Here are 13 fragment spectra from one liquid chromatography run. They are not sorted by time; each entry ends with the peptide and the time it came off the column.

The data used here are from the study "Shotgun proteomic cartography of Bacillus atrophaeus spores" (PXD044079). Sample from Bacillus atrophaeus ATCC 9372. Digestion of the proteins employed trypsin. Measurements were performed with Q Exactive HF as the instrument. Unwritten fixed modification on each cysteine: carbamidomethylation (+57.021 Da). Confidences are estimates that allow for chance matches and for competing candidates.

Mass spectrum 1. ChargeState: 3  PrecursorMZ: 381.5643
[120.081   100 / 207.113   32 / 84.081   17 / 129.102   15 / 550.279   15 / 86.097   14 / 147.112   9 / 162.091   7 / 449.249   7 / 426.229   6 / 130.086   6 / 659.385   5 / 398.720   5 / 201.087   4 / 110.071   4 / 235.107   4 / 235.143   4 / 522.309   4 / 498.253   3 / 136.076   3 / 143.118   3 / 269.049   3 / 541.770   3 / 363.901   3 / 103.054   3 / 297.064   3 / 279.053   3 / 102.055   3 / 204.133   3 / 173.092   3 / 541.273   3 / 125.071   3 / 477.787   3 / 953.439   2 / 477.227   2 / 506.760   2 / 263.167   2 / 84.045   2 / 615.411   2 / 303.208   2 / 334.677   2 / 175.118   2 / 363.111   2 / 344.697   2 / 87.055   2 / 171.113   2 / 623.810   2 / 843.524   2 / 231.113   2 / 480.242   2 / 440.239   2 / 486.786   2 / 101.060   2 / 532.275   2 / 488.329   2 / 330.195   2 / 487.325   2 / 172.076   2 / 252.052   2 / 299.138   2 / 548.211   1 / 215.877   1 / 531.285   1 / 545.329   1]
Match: VAEEVKALGVK
Confidence in the match: 99%
Marked peaks:
- 84.081: imm(K-17)
- 129.102: y1-18
- 86.097: imm(L/I)
- 147.112: y1
- 449.249: b9(2+)
- 130.086: y1-17
- 522.309: y10(2+)
- 143.118: a2
- 102.055: imm(E)
- 477.787: y9-18(2+)
- 84.045: imm(E-18)
- 615.411: y6
- 303.208: y3
- 171.113: b2
- 843.524: y8
- 486.786: y9(2+)
- 487.325: y5
Recorded at 45.2 min

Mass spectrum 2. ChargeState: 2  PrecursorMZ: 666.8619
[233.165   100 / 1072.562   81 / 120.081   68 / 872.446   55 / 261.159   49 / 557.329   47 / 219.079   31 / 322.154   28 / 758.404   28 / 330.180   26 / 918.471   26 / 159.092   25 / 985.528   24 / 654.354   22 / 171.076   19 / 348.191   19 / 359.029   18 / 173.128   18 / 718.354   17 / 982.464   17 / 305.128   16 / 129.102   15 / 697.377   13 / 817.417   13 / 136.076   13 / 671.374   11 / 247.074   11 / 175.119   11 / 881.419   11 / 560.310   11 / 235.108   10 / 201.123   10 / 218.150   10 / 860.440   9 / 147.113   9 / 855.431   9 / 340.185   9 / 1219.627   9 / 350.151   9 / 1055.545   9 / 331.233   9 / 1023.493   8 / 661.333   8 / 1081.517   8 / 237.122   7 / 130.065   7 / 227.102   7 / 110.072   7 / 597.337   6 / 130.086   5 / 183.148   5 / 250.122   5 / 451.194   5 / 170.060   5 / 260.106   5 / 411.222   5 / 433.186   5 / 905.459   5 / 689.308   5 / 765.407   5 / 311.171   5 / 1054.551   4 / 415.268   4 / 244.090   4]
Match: IFSLNSNPELAK
Confidence in the match: 99%
Marked peaks:
- 233.165: a2
- 1072.562: y10
- 120.081: imm(F)
- 872.446: y8
- 261.159: b2
- 557.329: y5
- 758.404: y7
- 330.180: b3-18
- 985.528: y9
- 348.191: b3
- 129.102: y1-18
- 671.374: y6
- 235.108: internal-FS
- 201.123: y2-17
- 218.150: y2
- 147.113: y1
- 855.431: b8-18
- 340.185: internal-PEL
- 1219.627: y11
- 1055.545: y10-17
- 331.233: y3
- 227.102: internal-PE
- 130.086: y1-17
- 411.222: internal-PELA
- 1054.551: y10-18
Recorded at 81.9 min

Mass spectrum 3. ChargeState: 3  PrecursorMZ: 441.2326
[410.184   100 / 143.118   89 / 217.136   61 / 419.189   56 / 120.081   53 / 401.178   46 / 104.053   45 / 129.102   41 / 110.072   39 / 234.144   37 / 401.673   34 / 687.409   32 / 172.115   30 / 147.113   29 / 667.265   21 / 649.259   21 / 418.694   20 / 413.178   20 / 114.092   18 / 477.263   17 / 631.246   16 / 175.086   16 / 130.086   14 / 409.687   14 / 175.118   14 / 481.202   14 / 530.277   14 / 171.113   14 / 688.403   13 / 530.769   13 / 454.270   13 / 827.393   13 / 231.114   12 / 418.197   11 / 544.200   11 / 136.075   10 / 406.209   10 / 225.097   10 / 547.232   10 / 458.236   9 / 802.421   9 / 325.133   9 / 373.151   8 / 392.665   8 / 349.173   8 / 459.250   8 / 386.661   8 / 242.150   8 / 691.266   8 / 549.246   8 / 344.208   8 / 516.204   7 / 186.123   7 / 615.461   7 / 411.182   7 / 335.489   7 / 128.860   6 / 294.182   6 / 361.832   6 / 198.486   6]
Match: MLQFDPIKDSK
Confidence in the match: 99%
Marked peaks:
- 217.136: a2
- 120.081: imm(F)
- 104.053: imm(M)
- 129.102: y1-18
- 234.144: y2
- 687.409: y6
- 147.113: y1
- 477.263: y4
- 175.086: y3(2+)
- 130.086: y1-17
- 530.277: y9-18(2+)
- 530.769: y9-17(2+)
- 802.421: y7
- 349.173: y3
- 459.250: y4-18
- 344.208: y6(2+)
Recorded at 70.8 min

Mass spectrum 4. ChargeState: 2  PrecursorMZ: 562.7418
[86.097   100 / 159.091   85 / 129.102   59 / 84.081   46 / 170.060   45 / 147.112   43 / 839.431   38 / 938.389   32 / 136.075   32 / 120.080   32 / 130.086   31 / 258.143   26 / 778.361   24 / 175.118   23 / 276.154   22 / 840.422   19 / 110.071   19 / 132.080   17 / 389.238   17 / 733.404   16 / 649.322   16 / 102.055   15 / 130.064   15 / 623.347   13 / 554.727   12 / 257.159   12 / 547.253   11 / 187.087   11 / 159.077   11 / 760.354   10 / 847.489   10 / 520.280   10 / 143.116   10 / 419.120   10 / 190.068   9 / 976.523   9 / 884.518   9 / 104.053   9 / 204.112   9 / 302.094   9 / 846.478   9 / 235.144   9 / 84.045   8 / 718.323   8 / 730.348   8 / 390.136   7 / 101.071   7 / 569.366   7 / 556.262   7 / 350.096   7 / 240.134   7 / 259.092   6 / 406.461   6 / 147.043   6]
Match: WCEEMLEK
Confidence in the match: 99%
Marked peaks:
- 86.097: imm(L/I)
- 159.091: imm(W)
- 129.102: y1-18
- 84.081: imm(K-17)
- 147.112: y1
- 938.389: y7
- 130.086: y1-17
- 258.143: y2-18
- 778.361: y6
- 276.154: y2
- 389.238: y3
- 649.322: y5
- 102.055: imm(E)
- 760.354: y6-18
- 520.280: y4
- 419.120: internal-CEE
- 104.053: imm(M)
- 84.045: imm(E-18)
- 259.092: internal-EE
Recorded at 67.1 min

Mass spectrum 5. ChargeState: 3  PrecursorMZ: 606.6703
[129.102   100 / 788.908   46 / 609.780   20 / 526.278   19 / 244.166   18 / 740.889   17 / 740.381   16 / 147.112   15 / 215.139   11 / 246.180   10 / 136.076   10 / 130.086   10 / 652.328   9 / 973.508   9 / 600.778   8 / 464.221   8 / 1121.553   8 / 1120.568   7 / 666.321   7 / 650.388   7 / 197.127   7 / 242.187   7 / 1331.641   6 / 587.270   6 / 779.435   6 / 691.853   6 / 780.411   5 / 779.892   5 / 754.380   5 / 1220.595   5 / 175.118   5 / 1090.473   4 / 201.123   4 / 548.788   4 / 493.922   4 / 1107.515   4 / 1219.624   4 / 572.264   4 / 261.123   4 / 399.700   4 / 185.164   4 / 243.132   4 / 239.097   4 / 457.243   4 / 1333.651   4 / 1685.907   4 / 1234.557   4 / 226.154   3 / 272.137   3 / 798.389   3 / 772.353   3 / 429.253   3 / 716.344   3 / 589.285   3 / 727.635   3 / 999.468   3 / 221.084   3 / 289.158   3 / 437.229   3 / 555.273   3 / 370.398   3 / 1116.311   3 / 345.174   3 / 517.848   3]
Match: IKPPYVFGHEFSGIVK
Confidence in the match: 99%
Marked peaks:
- 129.102: y1-18
- 788.908: y14(2+)
- 526.278: y14(3+)
- 740.889: y13(2+) iso1
- 740.381: y13(2+)
- 147.112: y1
- 246.180: y2
- 136.076: imm(Y)
- 130.086: y1-17
- 973.508: y9
- 1120.568: y10
- 650.388: y6
- 242.187: b2
- 779.435: y7
- 691.853: y12(2+)
- 780.411: y14-17(2+)
- 779.892: y14-18(2+)
- 493.922: y13(3+)
- 1219.624: y11
- 457.243: internal-PPYV
Recorded at 86.0 min

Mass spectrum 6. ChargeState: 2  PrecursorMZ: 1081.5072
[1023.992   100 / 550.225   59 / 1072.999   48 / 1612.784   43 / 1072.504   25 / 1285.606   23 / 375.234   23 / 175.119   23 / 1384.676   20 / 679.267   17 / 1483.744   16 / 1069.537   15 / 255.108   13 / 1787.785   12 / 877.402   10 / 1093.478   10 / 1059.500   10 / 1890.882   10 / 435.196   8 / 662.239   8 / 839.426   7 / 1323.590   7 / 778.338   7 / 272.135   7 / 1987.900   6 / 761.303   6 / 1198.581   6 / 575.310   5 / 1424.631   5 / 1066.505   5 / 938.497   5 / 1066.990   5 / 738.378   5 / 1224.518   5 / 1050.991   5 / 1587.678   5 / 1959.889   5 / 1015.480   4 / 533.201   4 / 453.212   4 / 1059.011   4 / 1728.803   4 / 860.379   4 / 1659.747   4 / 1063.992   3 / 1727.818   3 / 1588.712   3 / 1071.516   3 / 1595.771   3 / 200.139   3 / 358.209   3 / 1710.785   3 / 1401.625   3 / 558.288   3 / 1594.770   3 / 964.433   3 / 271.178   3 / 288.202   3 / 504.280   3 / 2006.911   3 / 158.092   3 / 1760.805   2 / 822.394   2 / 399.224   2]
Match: DRYDEVVSEMVTYAESLR
Confidence in the match: 99%
Marked peaks:
- 1023.992: y17(2+)
- 550.225: b4
- 1072.999: precursor-17(2+)
- 1612.784: y14
- 1072.504: precursor-18(2+)
- 1285.606: y11
- 375.234: y3
- 175.119: y1
- 1384.676: y12
- 679.267: b5
- 1483.744: y13
- 1069.537: y9
- 255.108: b2-17
- 1787.785: b15
- 877.402: b7
- 1093.478: b9
- 1890.882: y16
- 435.196: b3
- 662.239: b5-17
- 839.426: y7
- 1323.590: b11
- 778.338: b6
- 272.135: b2
- 1987.900: b17
- 761.303: b6-17
- 1198.581: y10
- 575.310: y5
- 1424.631: b12
- 938.497: y8
- 738.378: y6
- 1224.518: b10
- 1959.889: a17
- 1015.480: y17-17(2+)
- 533.201: b4-17
- 860.379: b7-17
- 1727.818: y15
- 1595.771: y14-17
- 358.209: y3-17
- 1710.785: y15-17
- 558.288: y5-17
- 1594.770: y14-18
- 964.433: b8
- 271.178: y2-17
- 288.202: y2
- 504.280: y4
- 158.092: y1-17
- 822.394: y7-17
Recorded at 120.2 min

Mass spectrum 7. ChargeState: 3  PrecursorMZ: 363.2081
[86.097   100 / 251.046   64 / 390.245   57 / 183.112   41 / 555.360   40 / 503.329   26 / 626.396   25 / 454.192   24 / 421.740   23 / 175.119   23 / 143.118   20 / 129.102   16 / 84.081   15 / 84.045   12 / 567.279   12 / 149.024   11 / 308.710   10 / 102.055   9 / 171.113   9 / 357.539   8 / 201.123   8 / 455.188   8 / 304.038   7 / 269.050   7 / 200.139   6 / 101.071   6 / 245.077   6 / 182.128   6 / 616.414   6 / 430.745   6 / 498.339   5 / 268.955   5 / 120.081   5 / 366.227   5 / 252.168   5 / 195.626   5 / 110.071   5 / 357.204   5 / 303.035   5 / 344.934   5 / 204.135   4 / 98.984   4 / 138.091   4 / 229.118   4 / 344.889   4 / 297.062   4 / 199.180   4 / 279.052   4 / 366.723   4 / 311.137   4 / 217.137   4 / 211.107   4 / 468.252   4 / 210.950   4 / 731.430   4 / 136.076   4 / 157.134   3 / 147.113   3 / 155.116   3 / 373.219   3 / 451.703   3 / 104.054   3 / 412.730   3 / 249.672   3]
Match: QVEDLLSKR
Confidence in the match: 99%
Marked peaks:
- 86.097: imm(L/I)
- 390.245: y3
- 183.112: internal-LS-18
- 503.329: y4
- 454.192: b4-18
- 421.740: y7-18(2+)
- 175.119: y1
- 84.081: imm(K-17)
- 84.045: imm(E-18)
- 567.279: b5-18
- 308.710: y5(2+)
- 102.055: imm(E)
- 201.123: internal-LS
- 200.139: a2
- 101.071: a1
- 245.077: internal-ED
- 616.414: y5
- 430.745: y7(2+)
- 366.227: y6(2+)
- 252.168: y4(2+)
- 195.626: y3(2+)
- 357.204: precursor-18(3+)
- 229.118: internal-VE
- 211.107: b2-17
- 373.219: y3-17
Recorded at 47.7 min

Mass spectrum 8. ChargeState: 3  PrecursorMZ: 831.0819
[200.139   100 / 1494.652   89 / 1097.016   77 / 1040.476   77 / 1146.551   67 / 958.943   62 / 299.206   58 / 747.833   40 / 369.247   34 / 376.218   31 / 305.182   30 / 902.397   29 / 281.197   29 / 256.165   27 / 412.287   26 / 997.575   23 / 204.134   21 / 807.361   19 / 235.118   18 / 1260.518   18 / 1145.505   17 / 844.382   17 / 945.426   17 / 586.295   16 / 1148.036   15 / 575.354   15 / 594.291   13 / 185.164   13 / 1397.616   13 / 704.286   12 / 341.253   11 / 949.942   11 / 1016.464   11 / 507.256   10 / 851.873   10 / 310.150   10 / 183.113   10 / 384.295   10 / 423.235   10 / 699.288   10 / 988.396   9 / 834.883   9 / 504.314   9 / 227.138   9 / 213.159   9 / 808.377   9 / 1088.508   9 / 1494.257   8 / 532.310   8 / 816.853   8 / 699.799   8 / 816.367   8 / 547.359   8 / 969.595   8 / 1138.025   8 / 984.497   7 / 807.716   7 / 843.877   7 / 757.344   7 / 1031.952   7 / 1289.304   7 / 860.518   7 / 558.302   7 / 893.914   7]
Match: AKVLYITAHPHDEATSYSMATGK
Confidence in the match: 99%
Marked peaks:
- 200.139: b2
- 1494.652: y14
- 1097.016: y20(2+)
- 1040.476: y19(2+)
- 1146.551: y21(2+)
- 958.943: y18(2+)
- 299.206: b3
- 747.833: y14(2+)
- 376.218: y4
- 305.182: y3
- 902.397: y17(2+)
- 281.197: b3-18
- 412.287: b4
- 997.575: b9
- 204.134: y2
- 807.361: y15-18(2+)
- 235.118: internal-HP
- 1260.518: y12
- 1145.505: y11
- 844.382: y8
- 945.426: y9
- 575.354: b5
- 594.291: y6
- 185.164: internal-VL-28
- 1397.616: y13
- 341.253: internal-KVL
- 949.942: y18-18(2+)
- 1016.464: y10
- 507.256: y5
- 851.873: y16(2+)
- 310.150: internal-TAH
- 183.113: b2-17
- 384.295: a4
- 423.235: internal-ITAH
- 504.314: internal-KVLY
- 213.159: internal-VL
- 1088.508: y20-17(2+)
- 816.367: y15(2+)
- 547.359: a5
- 1138.025: y21-17(2+)
- 984.497: b18-17(2+)
- 757.344: y7
- 1031.952: y19-17(2+)
- 860.518: b8
Recorded at 53.3 min

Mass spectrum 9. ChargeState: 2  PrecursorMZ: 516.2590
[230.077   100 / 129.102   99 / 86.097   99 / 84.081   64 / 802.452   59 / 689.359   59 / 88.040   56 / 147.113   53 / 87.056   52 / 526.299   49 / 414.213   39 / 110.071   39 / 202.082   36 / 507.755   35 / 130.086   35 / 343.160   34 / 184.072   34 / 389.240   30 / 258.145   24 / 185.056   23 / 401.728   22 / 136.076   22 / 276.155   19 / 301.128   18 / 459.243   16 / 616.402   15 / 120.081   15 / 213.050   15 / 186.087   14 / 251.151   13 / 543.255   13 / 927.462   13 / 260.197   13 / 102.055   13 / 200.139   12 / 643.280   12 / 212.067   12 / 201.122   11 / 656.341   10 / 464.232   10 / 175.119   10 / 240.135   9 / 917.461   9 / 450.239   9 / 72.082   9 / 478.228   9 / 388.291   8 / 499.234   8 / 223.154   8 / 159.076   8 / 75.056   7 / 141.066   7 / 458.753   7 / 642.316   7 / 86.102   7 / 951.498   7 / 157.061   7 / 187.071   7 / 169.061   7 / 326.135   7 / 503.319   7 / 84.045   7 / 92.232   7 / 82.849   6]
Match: NDLYHIEK
Confidence in the match: 90%
Marked peaks:
- 230.077: b2
- 129.102: y1-18
- 86.097: imm(L/I)
- 84.081: imm(K-17)
- 802.452: y6
- 689.359: y5
- 88.040: imm(D)
- 147.113: y1
- 87.056: a1
- 526.299: y4
- 414.213: internal-LYH
- 110.071: imm(H)
- 202.082: a2
- 507.755: precursor-17(2+)
- 130.086: y1-17
- 343.160: b3
- 389.240: y3
- 258.145: y2-18
- 401.728: y6(2+)
- 136.076: imm(Y)
- 276.155: y2
- 301.128: internal-YH
- 459.243: y7(2+)
- 213.050: b2-17
- 251.151: internal-HI
- 543.255: internal-YHIE
- 102.055: imm(E)
- 643.280: b5
- 212.067: b2-18
- 917.461: y7
- 450.239: y7-18(2+)
- 223.154: internal-HI-28
- 326.135: b3-17
- 84.045: imm(E-18)
Recorded at 39.5 min

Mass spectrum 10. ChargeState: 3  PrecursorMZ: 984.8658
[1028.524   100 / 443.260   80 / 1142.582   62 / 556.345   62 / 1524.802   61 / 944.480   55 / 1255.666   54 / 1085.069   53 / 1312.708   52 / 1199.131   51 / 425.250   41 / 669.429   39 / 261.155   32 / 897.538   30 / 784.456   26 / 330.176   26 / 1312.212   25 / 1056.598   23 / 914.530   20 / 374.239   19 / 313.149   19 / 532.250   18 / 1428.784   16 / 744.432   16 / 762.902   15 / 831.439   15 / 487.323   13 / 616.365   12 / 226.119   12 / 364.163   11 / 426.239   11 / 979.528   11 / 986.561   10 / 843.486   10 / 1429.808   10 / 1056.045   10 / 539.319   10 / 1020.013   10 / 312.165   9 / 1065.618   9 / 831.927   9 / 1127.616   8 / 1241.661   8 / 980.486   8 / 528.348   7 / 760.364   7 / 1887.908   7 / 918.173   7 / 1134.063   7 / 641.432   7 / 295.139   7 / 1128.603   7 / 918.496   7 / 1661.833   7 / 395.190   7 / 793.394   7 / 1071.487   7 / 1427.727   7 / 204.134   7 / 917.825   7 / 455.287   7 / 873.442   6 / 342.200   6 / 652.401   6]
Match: SNKLLIDLPAPEHPDANAAAAVQELLGGK
Confidence in the match: 99%
Marked peaks:
- 1028.524: y21(2+)
- 443.260: b4
- 1142.582: y23(2+)
- 556.345: b5
- 1524.802: y16
- 944.480: y19(2+)
- 1255.666: y25(2+)
- 1085.069: y22(2+)
- 1312.708: y14
- 1199.131: y24(2+)
- 425.250: b4-18
- 669.429: b6
- 261.155: y3
- 897.538: b8
- 784.456: b7
- 330.176: b3
- 1312.212: y26(2+)
- 1056.598: y11
- 914.530: y9
- 374.239: y4
- 313.149: b3-17
- 532.250: internal-PAPEH
- 1428.784: b13
- 744.432: y7
- 762.902: y16(2+)
- 831.439: y17(2+)
- 487.323: y5
- 616.365: y6
- 364.163: internal-PEH
- 426.239: b4-17
- 843.486: y8
- 539.319: b5-17
- 312.165: b3-18
- 1065.618: b10
- 528.348: a5
- 1134.063: y23-17(2+)
- 641.432: a6
- 395.190: internal-PAPE
- 204.134: y2
- 455.287: internal-LLID
- 342.200: internal-LID
- 652.401: b6-17
Recorded at 112.0 min

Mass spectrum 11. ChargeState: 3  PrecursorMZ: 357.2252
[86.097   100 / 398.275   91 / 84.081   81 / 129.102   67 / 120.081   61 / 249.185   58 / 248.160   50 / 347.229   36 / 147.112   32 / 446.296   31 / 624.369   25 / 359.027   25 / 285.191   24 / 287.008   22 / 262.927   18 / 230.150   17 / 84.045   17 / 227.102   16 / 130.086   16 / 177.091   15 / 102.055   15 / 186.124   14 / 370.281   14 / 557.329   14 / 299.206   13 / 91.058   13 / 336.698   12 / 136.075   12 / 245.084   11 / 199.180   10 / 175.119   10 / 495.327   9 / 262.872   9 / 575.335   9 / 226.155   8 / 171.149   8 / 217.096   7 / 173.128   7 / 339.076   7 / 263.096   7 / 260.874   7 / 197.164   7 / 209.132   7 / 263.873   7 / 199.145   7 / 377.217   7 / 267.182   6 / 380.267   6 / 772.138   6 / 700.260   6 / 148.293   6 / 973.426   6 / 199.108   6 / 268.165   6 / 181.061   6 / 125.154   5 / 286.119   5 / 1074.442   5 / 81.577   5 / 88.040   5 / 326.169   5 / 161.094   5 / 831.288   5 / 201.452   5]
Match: KGVLPEVVTK
Confidence in the match: 99%
Marked peaks:
- 86.097: imm(L/I)
- 398.275: b4
- 84.081: imm(K-17)
- 129.102: y1-18
- 248.160: y2
- 347.229: y3
- 147.112: y1
- 446.296: y4
- 624.369: b6
- 285.191: b3
- 230.150: y2-18
- 84.045: imm(E-18)
- 227.102: internal-PE
- 130.086: y1-17
- 102.055: imm(E)
- 186.124: b2
- 370.281: a4
- 557.329: y5-18
- 336.698: y6(2+)
- 495.327: b5
- 575.335: y5
- 171.149: internal-VV-28
- 199.145: internal-VV
- 267.182: b3-18
- 380.267: b4-18
- 199.108: internal-PE-28
- 268.165: b3-17
- 326.169: internal-PEV
Recorded at 49.2 min

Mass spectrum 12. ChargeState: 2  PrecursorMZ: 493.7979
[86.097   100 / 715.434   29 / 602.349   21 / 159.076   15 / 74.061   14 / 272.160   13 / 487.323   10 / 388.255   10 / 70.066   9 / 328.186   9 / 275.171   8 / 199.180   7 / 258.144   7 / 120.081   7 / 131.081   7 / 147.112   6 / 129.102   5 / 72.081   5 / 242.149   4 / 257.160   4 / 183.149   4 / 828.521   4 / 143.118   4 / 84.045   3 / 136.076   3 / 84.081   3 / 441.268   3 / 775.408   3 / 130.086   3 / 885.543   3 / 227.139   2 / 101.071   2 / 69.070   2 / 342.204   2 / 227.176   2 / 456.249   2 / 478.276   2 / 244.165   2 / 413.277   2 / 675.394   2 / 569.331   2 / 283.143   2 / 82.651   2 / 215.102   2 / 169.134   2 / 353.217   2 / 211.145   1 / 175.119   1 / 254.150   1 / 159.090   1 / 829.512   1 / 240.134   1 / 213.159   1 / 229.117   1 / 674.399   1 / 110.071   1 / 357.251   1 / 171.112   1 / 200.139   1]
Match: TGIIDVLQK
Confidence in the match: 99%
Marked peaks:
- 86.097: imm(L/I)
- 715.434: y6
- 602.349: y5
- 159.076: b2
- 74.061: a1
- 272.160: b3
- 487.323: y4
- 388.255: y3
- 328.186: internal-IDV
- 275.171: y2
- 199.180: internal-II-28
- 258.144: y2-17
- 131.081: a2
- 147.112: y1
- 129.102: y1-18
- 72.081: imm(V)
- 242.149: internal-LQ
- 257.160: y2-18
- 828.521: y7
- 143.118: internal-GI-28
- 84.045: imm(Q-17)
- 84.081: imm(K-17)
- 441.268: internal-IIDV
- 130.086: y1-17
- 885.543: y8
- 101.071: imm(Q)
- 342.204: internal-IID
- 227.176: internal-II
- 244.165: y4(2+)
- 215.102: internal-DV
- 254.150: b3-18
- 213.159: internal-VL
- 229.117: internal-ID
- 171.112: internal-GI
Recorded at 89.2 min

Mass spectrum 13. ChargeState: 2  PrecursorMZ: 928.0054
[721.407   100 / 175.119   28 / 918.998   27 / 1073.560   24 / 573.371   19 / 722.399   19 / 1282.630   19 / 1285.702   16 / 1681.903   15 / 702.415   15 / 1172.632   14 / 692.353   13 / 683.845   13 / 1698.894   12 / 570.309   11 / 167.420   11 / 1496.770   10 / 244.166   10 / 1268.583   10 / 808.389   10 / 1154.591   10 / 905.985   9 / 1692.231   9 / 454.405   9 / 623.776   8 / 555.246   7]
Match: ANIDRLVGGAGEETIIAR
Confidence in the match: 99%
Marked peaks:
- 721.407: y14(2+)
- 175.119: y1
- 918.998: precursor-18(2+)
- 1073.560: y11
- 573.371: y5
- 1282.630: b13
- 1285.702: y13
- 702.415: y6
- 1172.632: y12
- 692.353: b14(2+)
- 683.845: b14-17(2+)
- 570.309: b5
- 1496.770: b15
Recorded at 82.0 min